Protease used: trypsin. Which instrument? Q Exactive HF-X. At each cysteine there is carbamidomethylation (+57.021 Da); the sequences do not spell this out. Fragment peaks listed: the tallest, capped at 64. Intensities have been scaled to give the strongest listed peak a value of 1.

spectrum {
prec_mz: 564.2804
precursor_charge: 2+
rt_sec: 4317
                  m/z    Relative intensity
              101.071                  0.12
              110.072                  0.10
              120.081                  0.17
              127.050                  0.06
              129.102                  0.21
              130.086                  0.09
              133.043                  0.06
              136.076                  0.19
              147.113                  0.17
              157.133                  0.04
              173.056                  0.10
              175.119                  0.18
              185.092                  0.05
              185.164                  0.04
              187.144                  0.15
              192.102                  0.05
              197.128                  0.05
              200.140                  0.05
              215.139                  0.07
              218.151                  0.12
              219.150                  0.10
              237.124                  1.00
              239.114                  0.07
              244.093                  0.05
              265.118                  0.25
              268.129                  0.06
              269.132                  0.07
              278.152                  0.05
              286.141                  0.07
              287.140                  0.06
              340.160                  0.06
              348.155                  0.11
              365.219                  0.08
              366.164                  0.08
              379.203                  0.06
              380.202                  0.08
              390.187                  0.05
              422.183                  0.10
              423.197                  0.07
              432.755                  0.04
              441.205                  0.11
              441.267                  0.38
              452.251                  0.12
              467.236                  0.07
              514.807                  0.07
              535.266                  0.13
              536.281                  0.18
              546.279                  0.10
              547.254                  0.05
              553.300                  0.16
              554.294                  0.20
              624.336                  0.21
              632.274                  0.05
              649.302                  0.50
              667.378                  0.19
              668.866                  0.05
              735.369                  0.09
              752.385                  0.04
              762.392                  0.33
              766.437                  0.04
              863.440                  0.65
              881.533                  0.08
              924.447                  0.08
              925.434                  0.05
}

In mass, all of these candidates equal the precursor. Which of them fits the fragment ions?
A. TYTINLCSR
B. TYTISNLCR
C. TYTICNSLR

Option: A; peptide: TYTINLCSR. b and y ions that find a matching peak: 8 for A, 6 for B and 6 for C.

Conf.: 99%
What each peak is:
ion	m/z
C(cam) immonium	133.043
Y immonium	136.076
y1	175.119
internal-TI-CO	187.144
internal-TI-H2O	197.128
internal-TI	215.139
a2	237.124
b2	265.118
b3-H2O	348.155
b3	366.164
y3	422.183
y4	535.266
y5	649.302
y6	762.392
y7	863.440
Probable second peptide in the scan: TTHTLLVGDQATSFAK/3 at m/z 563.97, with y1 147.113, y2 218.151, b3 340.160, y3 365.219, y4 452.251, y5 553.300, b5 554.294, y6 624.336, b6 667.378, y9 924.447